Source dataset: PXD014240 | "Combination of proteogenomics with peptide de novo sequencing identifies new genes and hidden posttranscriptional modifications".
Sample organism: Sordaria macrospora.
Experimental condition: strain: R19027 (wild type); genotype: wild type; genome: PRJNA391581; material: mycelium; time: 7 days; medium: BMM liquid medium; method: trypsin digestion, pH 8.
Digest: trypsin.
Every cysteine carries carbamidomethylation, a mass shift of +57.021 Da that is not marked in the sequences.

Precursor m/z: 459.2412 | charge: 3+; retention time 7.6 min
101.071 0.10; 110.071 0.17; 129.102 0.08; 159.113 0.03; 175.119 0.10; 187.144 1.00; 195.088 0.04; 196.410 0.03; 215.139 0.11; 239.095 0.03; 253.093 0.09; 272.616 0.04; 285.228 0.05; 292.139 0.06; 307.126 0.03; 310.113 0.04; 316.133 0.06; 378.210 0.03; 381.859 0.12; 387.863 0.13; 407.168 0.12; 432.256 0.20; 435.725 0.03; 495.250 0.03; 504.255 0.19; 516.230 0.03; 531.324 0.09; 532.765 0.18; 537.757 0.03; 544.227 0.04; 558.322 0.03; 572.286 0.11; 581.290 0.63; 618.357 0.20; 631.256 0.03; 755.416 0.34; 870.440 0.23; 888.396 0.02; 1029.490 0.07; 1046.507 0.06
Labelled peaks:
  175.119 y1
  432.256 y4
  531.324 y5
  618.357 y6
  755.416 y7
  378.210 y7^2+
  870.440 y8
  435.725 y8^2+
  504.255 y9^2+
  532.765 y10^2+
  581.290 y11^2+
  387.863 y11^3+
  215.139 b2
  495.250 y9-H2O^2+
  1046.507 y10-H2O
  572.286 y11-H2O^2+
  187.144 a2
  195.088 int GH
  253.093 int HD
  292.139 int PGH
  310.113 int GHD
  407.168 int PGHD
  544.227 int PGHDH
  631.256 int PGHDHS
  110.071 immonium H
Assignment: TLPGHDHSVSAVR
ID confidence: very high, 99%
Molecular formula: C58H94N20O19
Calculated monoisotopic mass: 1374.7004 Da
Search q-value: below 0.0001
Protein's organism: Sordaria macrospora
Residues the ladder does not order: T1-L2, S10-V12